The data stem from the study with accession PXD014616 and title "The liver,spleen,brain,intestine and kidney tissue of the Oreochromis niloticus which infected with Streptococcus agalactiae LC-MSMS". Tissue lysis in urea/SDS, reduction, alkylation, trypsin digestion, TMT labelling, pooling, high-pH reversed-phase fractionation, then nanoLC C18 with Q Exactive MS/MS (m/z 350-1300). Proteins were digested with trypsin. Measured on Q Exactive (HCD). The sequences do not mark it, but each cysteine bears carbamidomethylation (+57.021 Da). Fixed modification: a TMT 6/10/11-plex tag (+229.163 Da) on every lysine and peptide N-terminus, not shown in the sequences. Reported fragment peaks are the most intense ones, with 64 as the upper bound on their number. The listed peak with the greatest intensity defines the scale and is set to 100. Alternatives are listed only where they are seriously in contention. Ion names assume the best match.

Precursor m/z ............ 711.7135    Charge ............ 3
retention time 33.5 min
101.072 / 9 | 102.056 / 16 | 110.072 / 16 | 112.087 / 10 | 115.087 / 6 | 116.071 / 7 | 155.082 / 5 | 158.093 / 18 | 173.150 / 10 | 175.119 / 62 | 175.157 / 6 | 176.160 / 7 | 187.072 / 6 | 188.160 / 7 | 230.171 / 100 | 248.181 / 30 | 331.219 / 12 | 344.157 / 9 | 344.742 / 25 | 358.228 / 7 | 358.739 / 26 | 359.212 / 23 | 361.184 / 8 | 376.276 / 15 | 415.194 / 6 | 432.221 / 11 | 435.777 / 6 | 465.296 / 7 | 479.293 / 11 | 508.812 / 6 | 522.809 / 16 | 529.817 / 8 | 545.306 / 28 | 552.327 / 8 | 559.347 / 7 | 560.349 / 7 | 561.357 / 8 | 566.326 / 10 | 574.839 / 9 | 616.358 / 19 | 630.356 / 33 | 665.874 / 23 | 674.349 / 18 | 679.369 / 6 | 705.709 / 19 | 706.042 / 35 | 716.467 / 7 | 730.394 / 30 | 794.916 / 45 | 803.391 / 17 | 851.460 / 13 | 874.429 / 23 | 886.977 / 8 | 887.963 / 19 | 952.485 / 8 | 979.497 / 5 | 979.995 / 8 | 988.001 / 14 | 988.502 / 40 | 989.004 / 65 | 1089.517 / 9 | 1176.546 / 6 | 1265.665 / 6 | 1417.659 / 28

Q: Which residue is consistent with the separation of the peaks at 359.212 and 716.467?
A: The gap amounts to 357.255; the matching residue is lysine (K) with a TMT 6/10/11-plex tag at residue mass 357.258.

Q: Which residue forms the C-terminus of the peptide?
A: It is arginine (R).

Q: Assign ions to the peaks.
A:
| m/z | ion |
|---|---|
| 101.072 | imm. Q |
| 102.056 | imm. E |
| 112.087 | imm. R-17 |
| 155.082 | int. PG |
| 158.093 | y1-17 |
| 175.119 | y1 |
| 187.072 | int. GE |
| 230.171 | tag ion |
| 331.219 | a1 |
| 344.157 | y3-17 |
| 358.739 | b2^2 |
| 359.212 | b1 |
| 361.184 | y3 |
| 415.194 | y4-17 |
| 432.221 | y4 |
| 435.777 | b4^2 |
| 479.293 | b5^2 |
| 522.809 | b6^2 |
| 545.306 | y5 |
| 566.326 | b7^2 |
| 630.356 | b8^2 |
| 665.874 | b9^2 |
| 674.349 | y6 |
| 705.709 | precursor-18^3 |
| 706.042 | precursor-17^3 |
| 716.467 | b2 |
| 730.394 | b10^2 |
| 794.916 | b11^2 |
| 803.391 | y7 |
| 851.460 | b12^2 |
| 874.429 | y8 |
| 886.977 | b13^2 |
| 887.963 | y15^2 |
| 1089.517 | y10 |
| 1176.546 | y11 |
| 1417.659 | y14 |

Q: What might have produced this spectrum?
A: EKPGSSSQAEELAGER
Certainty: 99%

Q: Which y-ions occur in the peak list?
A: y1, y3, y4, y5, y6, y7, y8, y10, y11, y14 and y15.

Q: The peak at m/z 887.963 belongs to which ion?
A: The peak at m/z 887.963 is assigned to y15^2, which represents the last 15 residues (KPGSSSQAEELAGER), charge 2+.

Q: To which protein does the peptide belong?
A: E3 ubiquitin protein ligase (RNF20, I3JB88), residues 651 to 666.